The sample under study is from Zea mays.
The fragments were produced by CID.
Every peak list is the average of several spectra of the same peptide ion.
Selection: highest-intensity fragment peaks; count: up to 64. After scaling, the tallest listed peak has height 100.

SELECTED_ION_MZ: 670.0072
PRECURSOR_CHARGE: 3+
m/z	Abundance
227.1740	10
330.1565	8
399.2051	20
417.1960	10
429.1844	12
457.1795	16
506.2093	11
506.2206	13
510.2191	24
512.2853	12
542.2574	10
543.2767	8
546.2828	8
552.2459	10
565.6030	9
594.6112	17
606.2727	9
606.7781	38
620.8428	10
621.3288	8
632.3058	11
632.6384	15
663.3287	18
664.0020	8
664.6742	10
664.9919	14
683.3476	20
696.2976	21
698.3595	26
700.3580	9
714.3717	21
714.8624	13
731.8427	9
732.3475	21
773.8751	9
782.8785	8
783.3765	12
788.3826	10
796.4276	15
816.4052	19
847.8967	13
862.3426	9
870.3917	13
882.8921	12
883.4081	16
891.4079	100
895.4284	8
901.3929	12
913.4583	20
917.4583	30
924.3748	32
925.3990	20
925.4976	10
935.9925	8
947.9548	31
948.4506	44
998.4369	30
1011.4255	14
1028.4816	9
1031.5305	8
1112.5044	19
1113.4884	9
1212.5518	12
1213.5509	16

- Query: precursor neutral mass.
  That works out to 2007.000 Da: (m/z − 1.00728) × 3.

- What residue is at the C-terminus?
  R = arginine.

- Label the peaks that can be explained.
  227.1740 b2+
399.2051 y3+
457.1795 int SMTH
506.2206 y8-NH3++
512.2853 y4+
546.2828 b5+
565.6030 y14+++
594.6112 y15+++
606.7781 y10++
632.3058 y16+++
632.6384 y16+++ iso1
663.3287 y11++
664.0020 precursor-H2O+++
683.3476 b6+
698.3595 y5+
731.8427 y12++
773.8751 y13-NH3++
796.4276 b7+
847.8967 y14++
882.8921 y15-NH3++
883.4081 y15-NH3++ iso1
891.4079 y15++
895.4284 y7-H2O+
913.4583 y7+
917.4583 b16++
947.9548 y16++
948.4506 y16++ iso1
1011.4255 y8-NH3+
1028.4816 y8+
1212.5518 y10+
1213.5509 y10+ iso1

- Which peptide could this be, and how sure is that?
  IISMTHLPSDSQWLHSR
Chance of being right: 0.99